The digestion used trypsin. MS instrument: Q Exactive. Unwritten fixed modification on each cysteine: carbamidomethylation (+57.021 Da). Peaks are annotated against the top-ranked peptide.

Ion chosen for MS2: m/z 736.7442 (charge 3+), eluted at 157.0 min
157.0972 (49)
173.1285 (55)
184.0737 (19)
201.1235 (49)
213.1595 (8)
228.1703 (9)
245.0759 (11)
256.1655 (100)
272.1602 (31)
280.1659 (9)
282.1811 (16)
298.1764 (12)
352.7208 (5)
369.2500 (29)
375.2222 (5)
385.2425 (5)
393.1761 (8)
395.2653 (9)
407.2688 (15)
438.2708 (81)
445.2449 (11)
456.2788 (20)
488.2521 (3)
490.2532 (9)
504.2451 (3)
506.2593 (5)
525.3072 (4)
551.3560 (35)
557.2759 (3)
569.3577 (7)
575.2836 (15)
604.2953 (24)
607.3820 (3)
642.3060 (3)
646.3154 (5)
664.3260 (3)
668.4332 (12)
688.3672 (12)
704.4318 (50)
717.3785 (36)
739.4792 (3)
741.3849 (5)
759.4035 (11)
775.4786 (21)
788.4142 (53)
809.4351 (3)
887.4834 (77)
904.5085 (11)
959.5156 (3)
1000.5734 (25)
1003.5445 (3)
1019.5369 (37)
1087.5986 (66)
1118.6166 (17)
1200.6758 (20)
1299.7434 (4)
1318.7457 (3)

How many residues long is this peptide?
Peptide length = 21 residues.

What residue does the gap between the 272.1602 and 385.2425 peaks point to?
Spacing 113.0823 -> leucine or isoleucine (L/I), residue mass 113.0841.

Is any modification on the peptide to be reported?
The answer is no.

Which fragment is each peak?
y3 (407.2688); y5 (607.3820); y6 (704.4318); y6 2+ (352.7208); y7 (775.4786); y8 (904.5085); y9 (1019.5369); y10 (1118.6166); y12 (1318.7457); b2 (201.1235); b3 (272.1602); b4 (385.2425); y8-NH3 (887.4834); b6-H2O (525.3072); b7-H2O (688.3672); b8-H2O (759.4035); b10-H2O (959.5156); a2 (173.1285); PSL-H2O internal (280.1659); PSL internal (298.1764); SAYA internal (393.1761); PSLF internal (445.2449)

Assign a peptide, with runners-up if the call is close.
SLAISAYALSLVDEAPSLFLK
Probability: 98%
Runners-up: -

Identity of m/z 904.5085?
Peak m/z 904.5085 -> y8: the last 8 residues (EAPSLFLK), charge 1+.

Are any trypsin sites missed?
Zero missed sites.

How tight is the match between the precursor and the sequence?
The m/z should be 736.7436 in theory, so the error is +0.8 ppm.

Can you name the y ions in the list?
y3, y5, y6, y7, y8, y9, y10 and y12.